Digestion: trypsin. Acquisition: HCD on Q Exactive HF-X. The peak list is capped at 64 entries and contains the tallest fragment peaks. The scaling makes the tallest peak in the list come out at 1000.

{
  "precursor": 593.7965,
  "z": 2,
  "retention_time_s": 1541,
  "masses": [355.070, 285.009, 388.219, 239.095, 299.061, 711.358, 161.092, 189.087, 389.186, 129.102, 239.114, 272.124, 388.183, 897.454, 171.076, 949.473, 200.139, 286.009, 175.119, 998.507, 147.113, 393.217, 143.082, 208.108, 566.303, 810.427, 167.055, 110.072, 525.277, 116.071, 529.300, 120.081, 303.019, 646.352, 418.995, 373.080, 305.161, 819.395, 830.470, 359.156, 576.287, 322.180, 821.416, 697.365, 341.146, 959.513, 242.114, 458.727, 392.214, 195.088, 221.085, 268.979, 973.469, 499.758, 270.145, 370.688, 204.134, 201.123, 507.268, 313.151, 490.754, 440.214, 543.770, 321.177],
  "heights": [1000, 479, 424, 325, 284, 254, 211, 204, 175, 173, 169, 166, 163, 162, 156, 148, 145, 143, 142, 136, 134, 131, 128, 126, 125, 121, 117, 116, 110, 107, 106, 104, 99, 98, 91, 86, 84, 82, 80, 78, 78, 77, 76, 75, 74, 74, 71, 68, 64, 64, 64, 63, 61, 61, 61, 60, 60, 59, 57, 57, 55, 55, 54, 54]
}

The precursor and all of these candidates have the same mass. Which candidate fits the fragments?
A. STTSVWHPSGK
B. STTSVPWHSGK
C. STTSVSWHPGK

The answer is STTSVWHPSGK, option A.

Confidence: 0.99
Peak annotations:
* 110.072 = imm(H)
* 129.102 = y1-18
* 147.113 = y1
* 161.092 = a2
* 171.076 = b2-18
* 189.087 = b2
* 204.134 = y2
* 242.114 = PSG internal
* 272.124 = b3-18
* 359.156 = b4-18
* 388.219 = y4
* 490.754 = y9-18^2
* 499.758 = y9^2
* 507.268 = y5-18
* 525.277 = y5
* 711.358 = y6
* 810.427 = y7
* 897.454 = y8
* 998.507 = y9